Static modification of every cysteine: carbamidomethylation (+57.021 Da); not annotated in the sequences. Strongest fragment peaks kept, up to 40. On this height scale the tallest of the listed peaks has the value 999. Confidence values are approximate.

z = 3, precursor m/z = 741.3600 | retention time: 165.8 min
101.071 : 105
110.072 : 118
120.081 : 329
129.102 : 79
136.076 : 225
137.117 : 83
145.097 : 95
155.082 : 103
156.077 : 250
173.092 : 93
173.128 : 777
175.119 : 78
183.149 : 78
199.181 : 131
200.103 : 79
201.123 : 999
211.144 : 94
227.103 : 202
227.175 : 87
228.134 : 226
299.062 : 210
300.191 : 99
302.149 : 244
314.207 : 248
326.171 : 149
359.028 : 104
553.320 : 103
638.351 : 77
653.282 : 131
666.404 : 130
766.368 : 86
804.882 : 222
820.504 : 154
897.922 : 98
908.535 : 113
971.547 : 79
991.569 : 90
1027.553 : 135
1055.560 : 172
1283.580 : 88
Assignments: y1 +H = 156.077, y5 = 653.282, y6 +I = 766.368, y11 = 1283.580, y14++ +PEV = 804.882, y16++ +AN[+0.9840] = 897.922, b2 +SL = 201.123, b3 +V = 300.191, a2 = 173.128, int. II-CO = 199.181, int. QA = 200.103, int. PE = 227.103, int. II = 227.175, int. VQ = 228.134, int. SII = 314.207, int. PEV = 326.171, imm. Q = 101.071, imm. H = 110.072
Best candidate: SLVQAN[+0.9840]PEVAMDSIIHMTQH
How sure: tentative, 60%
Close rivals: SLVQANPEVAMDSIIHMTQH with an M+1 precursor (speculative, 25%); SLVQ[+0.9840]ANPEVAMDSIIHMTQH (speculative, 5%)
From protein: Acetyl-CoA carboxylase 1 (ACACA, Q13085)
Protein positions: 2306-2325
Organism: Homo sapiens

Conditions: Sample origin: Homo sapiens. Recorded for this sample: material: prostate tissue, formalin-fixed paraffin-embedded; method: Super-SILAC spike-in standard, SAX fractionation, Q Exactive; extract: whole cell protein extract, FASP digest. The method of fragmentation was HCD.